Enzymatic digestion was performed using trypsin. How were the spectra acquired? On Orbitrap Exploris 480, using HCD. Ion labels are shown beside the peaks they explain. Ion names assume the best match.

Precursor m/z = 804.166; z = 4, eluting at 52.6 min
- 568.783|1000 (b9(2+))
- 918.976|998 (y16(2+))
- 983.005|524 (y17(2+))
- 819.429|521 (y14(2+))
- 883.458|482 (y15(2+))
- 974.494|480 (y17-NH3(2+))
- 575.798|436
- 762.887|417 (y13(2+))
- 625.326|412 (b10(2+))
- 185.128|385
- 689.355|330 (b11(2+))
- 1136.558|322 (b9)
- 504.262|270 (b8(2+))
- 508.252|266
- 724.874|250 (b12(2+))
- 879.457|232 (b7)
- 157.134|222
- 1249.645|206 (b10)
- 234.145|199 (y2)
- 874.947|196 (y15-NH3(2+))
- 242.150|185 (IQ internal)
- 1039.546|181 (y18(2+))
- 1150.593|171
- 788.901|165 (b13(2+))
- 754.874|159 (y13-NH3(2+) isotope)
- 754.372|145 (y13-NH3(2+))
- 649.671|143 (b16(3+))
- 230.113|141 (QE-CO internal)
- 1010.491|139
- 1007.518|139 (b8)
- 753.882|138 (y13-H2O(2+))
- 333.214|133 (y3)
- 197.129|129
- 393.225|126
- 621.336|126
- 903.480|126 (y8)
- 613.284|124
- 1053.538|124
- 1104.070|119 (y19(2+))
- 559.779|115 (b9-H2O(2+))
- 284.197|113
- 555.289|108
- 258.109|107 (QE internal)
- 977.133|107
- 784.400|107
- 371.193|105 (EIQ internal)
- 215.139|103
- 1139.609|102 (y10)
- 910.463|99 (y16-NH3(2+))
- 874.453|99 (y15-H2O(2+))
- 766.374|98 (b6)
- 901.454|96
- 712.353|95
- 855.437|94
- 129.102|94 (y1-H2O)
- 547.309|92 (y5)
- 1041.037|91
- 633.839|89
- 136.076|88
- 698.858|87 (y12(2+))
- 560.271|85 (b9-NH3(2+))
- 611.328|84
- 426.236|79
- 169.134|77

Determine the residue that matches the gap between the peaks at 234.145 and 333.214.
The residue matching the gap of 99.069 is valine (V), residue mass 99.068.

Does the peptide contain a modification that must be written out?
No reportable modification.

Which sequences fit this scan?
KLHEEEIQELQAQIQEQHVQIDVDVSK
Probability: 99%
Could also be: n/a

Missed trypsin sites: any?
Missed after K1; count 1.